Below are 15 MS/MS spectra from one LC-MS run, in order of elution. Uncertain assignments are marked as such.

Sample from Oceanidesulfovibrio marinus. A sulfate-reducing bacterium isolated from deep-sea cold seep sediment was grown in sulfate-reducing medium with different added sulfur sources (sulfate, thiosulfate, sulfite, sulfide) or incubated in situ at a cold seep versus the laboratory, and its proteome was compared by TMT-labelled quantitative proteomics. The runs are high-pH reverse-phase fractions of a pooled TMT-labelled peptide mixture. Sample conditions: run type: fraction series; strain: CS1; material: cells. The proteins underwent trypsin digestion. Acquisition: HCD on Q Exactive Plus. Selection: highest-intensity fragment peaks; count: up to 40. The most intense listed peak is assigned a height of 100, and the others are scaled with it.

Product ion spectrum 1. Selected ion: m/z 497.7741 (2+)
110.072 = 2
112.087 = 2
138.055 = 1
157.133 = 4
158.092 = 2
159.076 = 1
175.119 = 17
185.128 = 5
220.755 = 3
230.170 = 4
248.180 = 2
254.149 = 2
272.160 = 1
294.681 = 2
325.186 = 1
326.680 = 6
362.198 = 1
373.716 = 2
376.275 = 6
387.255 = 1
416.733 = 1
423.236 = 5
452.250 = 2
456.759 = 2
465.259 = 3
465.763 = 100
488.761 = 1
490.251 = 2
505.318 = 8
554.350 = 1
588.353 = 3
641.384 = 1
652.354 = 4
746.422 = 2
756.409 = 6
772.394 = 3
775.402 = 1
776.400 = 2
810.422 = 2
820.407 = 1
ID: LASAM(+15.99)EK(+229.16) (confidence 99%)
Modifications: oxidation on M5 and a TMT 6/10/11-plex tag on K7
Precursor error: -3.1 ppm
Bonds covered: 5 of 6
Species: Oceanidesulfovibrio marinus
Measured neutral mass: 993.534 Da
Assignments: 157.133 (a2), 185.128 (b2), 230.170 (cleaved tag), 254.149 (b3-H2O), 272.160 (b3), 325.186 (b4-H2O), 362.198 (y4++), 376.275 (y1), 505.318 (y2), 588.353 (y3-CH4SO), 652.354 (y3), 746.422 (y5-CH4SO), 810.422 (y5)

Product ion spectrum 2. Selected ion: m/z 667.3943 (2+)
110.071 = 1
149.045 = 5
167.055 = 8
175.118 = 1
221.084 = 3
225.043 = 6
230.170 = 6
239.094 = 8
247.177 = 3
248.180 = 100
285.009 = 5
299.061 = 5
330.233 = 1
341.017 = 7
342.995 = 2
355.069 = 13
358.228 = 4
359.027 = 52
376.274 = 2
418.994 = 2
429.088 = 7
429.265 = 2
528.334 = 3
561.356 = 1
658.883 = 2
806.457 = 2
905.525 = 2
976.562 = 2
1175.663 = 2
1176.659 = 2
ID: (+229.16)-QAVSGTGQK(+229.16) (confidence 80%)
Measured neutral mass: 1332.774 Da
Assignments: 230.170 (cleaved tag), 330.233 (a1), 358.228 (b1), 376.274 (y1), 429.265 (b2), 528.334 (b3), 561.356 (y3), 658.883 (precursor-NH3++), 806.457 (y6), 905.525 (y7), 976.562 (y8)

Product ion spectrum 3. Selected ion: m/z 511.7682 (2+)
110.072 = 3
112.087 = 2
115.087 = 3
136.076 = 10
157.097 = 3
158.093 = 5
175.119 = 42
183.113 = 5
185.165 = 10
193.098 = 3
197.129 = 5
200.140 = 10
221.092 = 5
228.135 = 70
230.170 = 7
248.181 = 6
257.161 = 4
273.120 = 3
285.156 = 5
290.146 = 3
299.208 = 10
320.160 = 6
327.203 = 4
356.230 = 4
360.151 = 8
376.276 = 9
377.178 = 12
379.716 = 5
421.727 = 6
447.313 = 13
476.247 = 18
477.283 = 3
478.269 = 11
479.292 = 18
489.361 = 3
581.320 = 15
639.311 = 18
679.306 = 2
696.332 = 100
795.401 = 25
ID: GGLVGYVSDR (confidence 99%)
Modifications: none
Precursor error: +2.5 ppm
Bonds covered: 7 of 9
Species: Oceanidesulfovibrio marinus
Measured neutral mass: 1021.522 Da
Assignments: 112.087 (imm. R-NH3), 136.076 (imm. Y), 157.097 (internal-VG), 158.093 (y1-NH3), 175.119 (y1), 193.098 (internal-GY-CO), 200.140 (a3), 221.092 (internal-GY), 228.135 (b3), 273.120 (y2-NH3), 290.146 (y2), 299.208 (a4), 320.160 (y5++), 327.203 (b4), 360.151 (y3-NH3), 377.178 (y3), 476.247 (y4), 639.311 (y5), 679.306 (y6-NH3), 696.332 (y6), 795.401 (y7)

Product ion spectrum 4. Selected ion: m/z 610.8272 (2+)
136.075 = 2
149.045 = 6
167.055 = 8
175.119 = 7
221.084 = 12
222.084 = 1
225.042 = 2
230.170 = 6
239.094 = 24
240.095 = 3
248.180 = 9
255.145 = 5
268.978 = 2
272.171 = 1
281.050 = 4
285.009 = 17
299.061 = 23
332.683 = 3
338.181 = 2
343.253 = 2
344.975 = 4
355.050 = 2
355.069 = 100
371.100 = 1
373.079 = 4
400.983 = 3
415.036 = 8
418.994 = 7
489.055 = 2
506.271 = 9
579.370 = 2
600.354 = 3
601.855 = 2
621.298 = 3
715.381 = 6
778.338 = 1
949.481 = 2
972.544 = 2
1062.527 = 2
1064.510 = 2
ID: (+229.16)-LAADDYAPR (confidence 80%)
Measured neutral mass: 1219.640 Da
Assignments: 136.075 (imm. Y), 175.119 (y1), 230.170 (cleaved tag), 255.145 (y2-NH3), 272.171 (y2), 343.253 (b1), 506.271 (y4), 600.354 (b4), 621.298 (y5), 715.381 (b5), 949.481 (b7)

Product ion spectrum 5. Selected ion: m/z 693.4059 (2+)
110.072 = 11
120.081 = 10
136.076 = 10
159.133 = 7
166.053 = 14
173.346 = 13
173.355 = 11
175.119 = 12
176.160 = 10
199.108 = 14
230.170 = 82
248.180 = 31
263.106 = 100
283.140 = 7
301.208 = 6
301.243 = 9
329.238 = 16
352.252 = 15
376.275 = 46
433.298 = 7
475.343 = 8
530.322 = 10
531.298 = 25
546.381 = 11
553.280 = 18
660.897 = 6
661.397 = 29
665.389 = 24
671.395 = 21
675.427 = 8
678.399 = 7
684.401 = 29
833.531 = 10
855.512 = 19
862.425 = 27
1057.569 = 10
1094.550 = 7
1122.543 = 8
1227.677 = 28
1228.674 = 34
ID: (+229.16)-VSDITGVSK(+229.16) and a sodium ion in place of a proton (+21.982 Da), position not fixed by the fragments (confidence 35%)
Measured neutral mass: 1384.797 Da
Assignments: 230.170 (cleaved tag), 301.243 (a1), 329.238 (b1), 376.275 (y1), 553.280 (b3), 684.401 (precursor-H2O++), 833.531 (y6), 1057.569 (y8)

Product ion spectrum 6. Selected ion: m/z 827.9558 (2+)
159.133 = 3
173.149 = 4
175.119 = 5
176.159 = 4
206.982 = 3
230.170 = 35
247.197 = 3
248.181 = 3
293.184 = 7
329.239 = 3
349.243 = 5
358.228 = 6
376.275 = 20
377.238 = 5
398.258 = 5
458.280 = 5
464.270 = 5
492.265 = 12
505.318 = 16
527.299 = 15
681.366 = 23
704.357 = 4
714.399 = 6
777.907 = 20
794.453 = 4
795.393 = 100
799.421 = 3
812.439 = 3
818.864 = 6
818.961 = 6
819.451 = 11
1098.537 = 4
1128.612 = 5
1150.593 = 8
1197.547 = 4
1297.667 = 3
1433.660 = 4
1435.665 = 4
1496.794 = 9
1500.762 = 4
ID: (+229.16)-QINEVLSDEK(+229.16) and a sodium ion in place of a proton (+21.982 Da), position not fixed by the fragments (confidence 40%)
Measured neutral mass: 1653.897 Da
Assignments: 230.170 (cleaved tag), 358.228 (b1), 376.275 (y1), 505.318 (y2), 714.399 (b4), 1150.593 (b8), 1297.667 (y9)

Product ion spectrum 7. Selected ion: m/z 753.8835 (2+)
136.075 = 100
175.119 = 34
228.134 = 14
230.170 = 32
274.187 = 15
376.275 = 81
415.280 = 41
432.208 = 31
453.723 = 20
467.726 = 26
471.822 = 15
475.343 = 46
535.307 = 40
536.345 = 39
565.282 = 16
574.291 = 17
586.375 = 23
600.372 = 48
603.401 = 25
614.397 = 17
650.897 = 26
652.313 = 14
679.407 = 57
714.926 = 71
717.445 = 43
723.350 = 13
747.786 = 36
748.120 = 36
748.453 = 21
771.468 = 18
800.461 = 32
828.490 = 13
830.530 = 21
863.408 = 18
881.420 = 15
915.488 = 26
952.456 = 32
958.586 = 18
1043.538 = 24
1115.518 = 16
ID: (+229.16)-SAFPNC(+57.02)QLVAGN (confidence 40%)
Measured neutral mass: 1505.752 Da
Assignments: 230.170 (cleaved tag), 535.307 (b3)

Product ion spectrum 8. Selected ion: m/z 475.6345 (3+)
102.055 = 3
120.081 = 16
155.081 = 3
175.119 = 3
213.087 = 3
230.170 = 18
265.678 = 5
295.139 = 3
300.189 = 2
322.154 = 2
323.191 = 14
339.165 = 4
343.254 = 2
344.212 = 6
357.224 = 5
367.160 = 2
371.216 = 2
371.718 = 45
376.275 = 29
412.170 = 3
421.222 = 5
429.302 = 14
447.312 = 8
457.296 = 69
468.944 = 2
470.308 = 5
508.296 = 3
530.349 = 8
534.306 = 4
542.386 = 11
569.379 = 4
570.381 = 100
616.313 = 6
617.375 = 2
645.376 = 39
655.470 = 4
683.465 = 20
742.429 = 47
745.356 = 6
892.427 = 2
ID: (+229.16)-GGIIIPDT(-18.01)AK(+229.16) (confidence 85%)
Modifications: a TMT 6/10/11-plex tag on the N-terminus, dehydration on T8 and a TMT 6/10/11-plex tag on K10
Precursor error: +0.9 ppm
Bonds covered: 8 of 9
Species: Oceanidesulfovibrio marinus
Measured neutral mass: 1423.882 Da
Assignments: 155.081 (internal-T(-18.01)A), 213.087 (internal-PD), 230.170 (cleaved tag), 265.678 (y3++), 323.191 (y4++), 344.212 (b2), 367.160 (internal-PDT(-18.01)A), 371.718 (y5++), 376.275 (y1), 429.302 (a3), 447.312 (y2), 457.296 (b3), 530.349 (y3), 542.386 (a4), 570.381 (b4), 645.376 (y4), 655.470 (a5), 683.465 (b5), 742.429 (y5)

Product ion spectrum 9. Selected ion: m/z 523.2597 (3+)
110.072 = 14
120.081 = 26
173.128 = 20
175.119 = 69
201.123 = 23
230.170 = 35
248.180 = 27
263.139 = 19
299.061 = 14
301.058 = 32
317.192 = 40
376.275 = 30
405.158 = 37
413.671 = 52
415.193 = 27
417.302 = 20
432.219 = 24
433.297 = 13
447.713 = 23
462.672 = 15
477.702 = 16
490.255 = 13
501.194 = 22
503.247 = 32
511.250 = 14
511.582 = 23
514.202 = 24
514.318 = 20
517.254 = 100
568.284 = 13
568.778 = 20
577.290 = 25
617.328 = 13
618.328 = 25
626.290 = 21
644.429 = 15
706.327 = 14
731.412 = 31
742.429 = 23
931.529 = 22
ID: (+229.16)-GINLDNLEDAAR with a calcium ion in place of two protons (+37.947 Da); the site is not settled (confidence 40%)
Measured neutral mass: 1566.757 Da
Assignments: 175.119 (y1), 230.170 (cleaved tag), 317.192 (y3), 405.158 (y7-NH3++), 413.671 (y7++), 415.193 (y4-NH3), 432.219 (y4), 462.672 (y8-NH3++), 514.318 (b3), 517.254 (precursor-H2O+++), 742.429 (b5)

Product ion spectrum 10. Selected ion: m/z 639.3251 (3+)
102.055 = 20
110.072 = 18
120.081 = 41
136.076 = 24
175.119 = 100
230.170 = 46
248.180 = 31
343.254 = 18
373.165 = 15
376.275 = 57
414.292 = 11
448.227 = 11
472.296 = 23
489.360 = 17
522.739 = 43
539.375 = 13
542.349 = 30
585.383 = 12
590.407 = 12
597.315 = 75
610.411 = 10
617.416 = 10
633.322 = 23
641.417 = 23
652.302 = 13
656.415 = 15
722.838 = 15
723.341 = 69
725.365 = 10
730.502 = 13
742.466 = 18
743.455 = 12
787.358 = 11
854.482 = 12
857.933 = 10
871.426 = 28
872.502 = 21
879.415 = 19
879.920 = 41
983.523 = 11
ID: (+229.16)-LELASELADAGQYER, carrying a sodium ion in place of a proton (+21.982 Da) at an undetermined site (confidence 90%)
Species: Oceanidesulfovibrio marinus
Measured neutral mass: 1914.953 Da
Assignments: 102.055 (imm. E), 136.076 (imm. Y), 175.119 (y1), 230.170 (cleaved tag), 343.254 (b1), 472.296 (b2), 522.739 (y9++), 585.383 (b3), 633.322 (precursor-H2O+++), 652.302 (y5), 656.415 (b4), 722.838 (y13++), 723.341 (y6), 743.455 (b5), 787.358 (y14++), 854.482 (b6-H2O), 872.502 (b6)

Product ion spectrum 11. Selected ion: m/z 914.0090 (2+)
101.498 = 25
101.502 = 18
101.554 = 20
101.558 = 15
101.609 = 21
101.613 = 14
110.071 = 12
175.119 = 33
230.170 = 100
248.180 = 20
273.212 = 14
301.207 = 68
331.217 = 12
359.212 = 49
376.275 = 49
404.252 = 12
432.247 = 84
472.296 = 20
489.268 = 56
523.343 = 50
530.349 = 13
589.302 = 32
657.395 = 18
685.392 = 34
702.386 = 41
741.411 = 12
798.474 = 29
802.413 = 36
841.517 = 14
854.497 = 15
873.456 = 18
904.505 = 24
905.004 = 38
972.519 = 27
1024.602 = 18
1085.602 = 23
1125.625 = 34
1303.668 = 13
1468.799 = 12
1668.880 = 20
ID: (+229.16)-ETELPDGVEIGAVLR (confidence 65%)
Measured neutral mass: 1826.003 Da
Assignments: 175.119 (y1), 230.170 (cleaved tag), 331.217 (a1), 359.212 (b1), 589.302 (b3), 702.386 (b4), 905.004 (precursor-H2O++), 1125.625 (y11), 1468.799 (y14)

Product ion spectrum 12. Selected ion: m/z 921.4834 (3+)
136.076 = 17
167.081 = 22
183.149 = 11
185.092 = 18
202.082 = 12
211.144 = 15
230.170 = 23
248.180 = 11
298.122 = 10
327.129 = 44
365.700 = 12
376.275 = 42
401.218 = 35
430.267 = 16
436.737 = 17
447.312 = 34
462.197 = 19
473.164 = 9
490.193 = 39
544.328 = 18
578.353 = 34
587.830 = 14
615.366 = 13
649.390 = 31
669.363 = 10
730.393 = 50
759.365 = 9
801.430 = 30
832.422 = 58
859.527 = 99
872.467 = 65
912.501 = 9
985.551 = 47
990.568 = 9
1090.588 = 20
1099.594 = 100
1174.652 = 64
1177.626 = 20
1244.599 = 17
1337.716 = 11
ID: (+229.16)-GSGIADAALNPNN(+0.98)YPSMPLAMAK(+229.16) (confidence 50%); else (+229.16)-GSGIADAALNPN(+0.98)NYPSMPLAMAK(+229.16) (confidence 45%)
Species: Oceanidesulfovibrio marinus
Measured neutral mass: 2761.428 Da
Assignments for the leading candidate: 136.076 (imm. Y), 167.081 (internal-PS-H2O), 183.149 (internal-PL-CO), 185.092 (internal-PS), 211.144 (internal-PL), 230.170 (cleaved tag), 327.129 (internal-PNN(+0.98)), 376.275 (y1), 430.267 (y6++), 447.312 (y2), 490.193 (internal-PNN(+0.98)Y), 544.328 (b4), 578.353 (y3), 587.830 (y9++), 615.366 (b5), 649.390 (y4), 669.363 (y10++), 730.393 (b6), 801.430 (b7), 832.422 (y13++), 859.527 (y6), 872.467 (b8), 985.551 (b9), 990.568 (y7), 1099.594 (b10), 1174.652 (y9), 1337.716 (y10)

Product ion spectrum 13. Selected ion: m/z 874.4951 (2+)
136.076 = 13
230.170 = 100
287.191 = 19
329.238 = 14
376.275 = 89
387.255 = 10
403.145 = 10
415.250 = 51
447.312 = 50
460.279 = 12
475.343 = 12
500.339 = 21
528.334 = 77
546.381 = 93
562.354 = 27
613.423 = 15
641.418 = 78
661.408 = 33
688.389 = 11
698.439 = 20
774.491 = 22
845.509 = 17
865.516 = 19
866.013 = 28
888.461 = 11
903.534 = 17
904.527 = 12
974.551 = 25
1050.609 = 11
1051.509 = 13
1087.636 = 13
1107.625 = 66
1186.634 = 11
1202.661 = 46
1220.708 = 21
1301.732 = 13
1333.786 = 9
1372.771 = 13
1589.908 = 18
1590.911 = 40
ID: (+229.16)-VMVEIVNGDWK(+229.16) (confidence 70%)
Measured neutral mass: 1746.976 Da
Assignments: 230.170 (cleaved tag), 329.238 (b1), 376.275 (y1), 460.279 (b2), 562.354 (y2), 688.389 (b4), 1186.634 (b9)

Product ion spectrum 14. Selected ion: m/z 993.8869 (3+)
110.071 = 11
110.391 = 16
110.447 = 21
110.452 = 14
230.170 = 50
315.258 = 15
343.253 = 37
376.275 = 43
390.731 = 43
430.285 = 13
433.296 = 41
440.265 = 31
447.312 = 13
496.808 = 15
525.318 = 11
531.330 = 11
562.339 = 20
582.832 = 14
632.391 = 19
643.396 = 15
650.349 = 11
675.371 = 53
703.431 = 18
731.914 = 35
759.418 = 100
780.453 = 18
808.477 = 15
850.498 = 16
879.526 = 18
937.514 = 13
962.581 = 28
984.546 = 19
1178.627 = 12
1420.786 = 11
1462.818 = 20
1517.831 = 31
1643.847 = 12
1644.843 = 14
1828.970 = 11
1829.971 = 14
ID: (+229.16)-TIGAAHVIGDGQLPPIW(+31.99)AAFANAAK(+229.16) (confidence 80%)
Measured neutral mass: 2978.639 Da
Assignments: 110.071 (imm. H), 230.170 (cleaved tag), 376.275 (y1), 390.731 (b6++), 430.285 (y2-NH3), 440.265 (b7++), 447.312 (y2), 496.808 (b8++), 525.318 (b9++), 582.832 (b10++), 632.391 (y4), 643.396 (b5), 675.371 (b12++), 703.431 (y5), 731.914 (b13++), 759.418 (y12++), 780.453 (b6), 850.498 (y6), 879.526 (b7), 1420.786 (y11), 1462.818 (b13), 1517.831 (y12)

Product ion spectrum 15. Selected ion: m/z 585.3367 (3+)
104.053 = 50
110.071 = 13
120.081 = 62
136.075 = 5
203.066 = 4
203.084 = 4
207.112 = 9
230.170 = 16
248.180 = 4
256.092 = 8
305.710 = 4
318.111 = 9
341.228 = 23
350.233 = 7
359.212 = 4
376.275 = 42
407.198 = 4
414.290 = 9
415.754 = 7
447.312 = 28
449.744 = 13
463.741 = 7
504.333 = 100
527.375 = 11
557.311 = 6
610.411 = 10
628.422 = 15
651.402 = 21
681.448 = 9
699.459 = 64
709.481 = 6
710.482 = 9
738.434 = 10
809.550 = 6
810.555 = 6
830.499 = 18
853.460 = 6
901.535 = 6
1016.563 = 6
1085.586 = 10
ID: (+229.16)-ALLTAMADSFGAK(+229.16) (confidence 99%)
Modifications: a TMT 6/10/11-plex tag on the N-terminus and a TMT 6/10/11-plex tag on K13
Precursor error: +1.9 ppm
Bonds covered: 11 of 12
Measured neutral mass: 1752.988 Da
Assignments: 104.053 (imm. M), 120.081 (imm. F), 203.066 (internal-DS), 203.084 (internal-AM), 230.170 (cleaved tag), 318.111 (internal-MAD), 376.275 (y1), 414.290 (b2), 447.312 (y2), 504.333 (y3), 527.375 (b3), 610.411 (b4-H2O), 628.422 (b4), 651.402 (y4), 681.448 (b5-H2O), 699.459 (b5), 738.434 (y5), 830.499 (b6), 853.460 (y6), 901.535 (b7), 1016.563 (b8), 1085.586 (b9-H2O)